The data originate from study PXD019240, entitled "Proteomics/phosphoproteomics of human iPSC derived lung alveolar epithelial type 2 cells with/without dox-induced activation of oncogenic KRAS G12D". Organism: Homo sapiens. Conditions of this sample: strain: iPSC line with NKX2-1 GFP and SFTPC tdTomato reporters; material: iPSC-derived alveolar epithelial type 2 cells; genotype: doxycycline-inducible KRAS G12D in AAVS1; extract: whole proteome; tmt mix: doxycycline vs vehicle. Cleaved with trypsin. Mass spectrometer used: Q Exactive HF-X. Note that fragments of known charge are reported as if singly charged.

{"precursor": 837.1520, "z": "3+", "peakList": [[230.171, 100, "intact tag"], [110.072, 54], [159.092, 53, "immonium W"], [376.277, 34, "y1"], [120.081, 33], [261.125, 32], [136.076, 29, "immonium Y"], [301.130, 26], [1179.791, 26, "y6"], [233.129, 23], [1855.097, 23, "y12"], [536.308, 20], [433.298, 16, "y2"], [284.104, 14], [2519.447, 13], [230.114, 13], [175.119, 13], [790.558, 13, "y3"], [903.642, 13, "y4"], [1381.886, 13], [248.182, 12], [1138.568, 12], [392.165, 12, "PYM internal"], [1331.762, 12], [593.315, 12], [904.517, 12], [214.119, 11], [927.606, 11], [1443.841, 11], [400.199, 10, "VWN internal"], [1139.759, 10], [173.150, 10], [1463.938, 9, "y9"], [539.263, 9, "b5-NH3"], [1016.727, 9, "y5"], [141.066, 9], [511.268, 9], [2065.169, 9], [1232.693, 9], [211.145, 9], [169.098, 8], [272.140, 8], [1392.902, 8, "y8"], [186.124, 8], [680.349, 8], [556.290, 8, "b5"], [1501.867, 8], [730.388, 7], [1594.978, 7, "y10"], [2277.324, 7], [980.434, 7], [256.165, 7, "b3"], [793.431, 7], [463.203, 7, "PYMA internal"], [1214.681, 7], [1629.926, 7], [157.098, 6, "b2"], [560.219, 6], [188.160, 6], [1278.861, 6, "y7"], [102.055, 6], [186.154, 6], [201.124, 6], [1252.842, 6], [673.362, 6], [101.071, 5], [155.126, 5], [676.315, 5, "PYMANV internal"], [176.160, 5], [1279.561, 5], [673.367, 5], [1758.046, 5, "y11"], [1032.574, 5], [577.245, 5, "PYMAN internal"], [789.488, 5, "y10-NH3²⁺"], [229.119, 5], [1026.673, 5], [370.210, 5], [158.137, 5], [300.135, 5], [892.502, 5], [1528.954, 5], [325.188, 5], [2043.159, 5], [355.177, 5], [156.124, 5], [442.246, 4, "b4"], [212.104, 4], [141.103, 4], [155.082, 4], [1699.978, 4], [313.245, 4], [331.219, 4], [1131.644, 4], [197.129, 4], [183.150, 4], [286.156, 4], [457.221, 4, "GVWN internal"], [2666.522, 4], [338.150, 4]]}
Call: VGVWNVPYMANVYLIK(+229.16)GK(+229.16)
How sure: firm
Elemental formula: C114[13C]8H191N25[15N]2O27S; Calculated mass: 2508.4333 Da; Error: +0.4 ppm; Intensity explained: 39%; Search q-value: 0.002; Order not fixed by the main ion series: V1-G2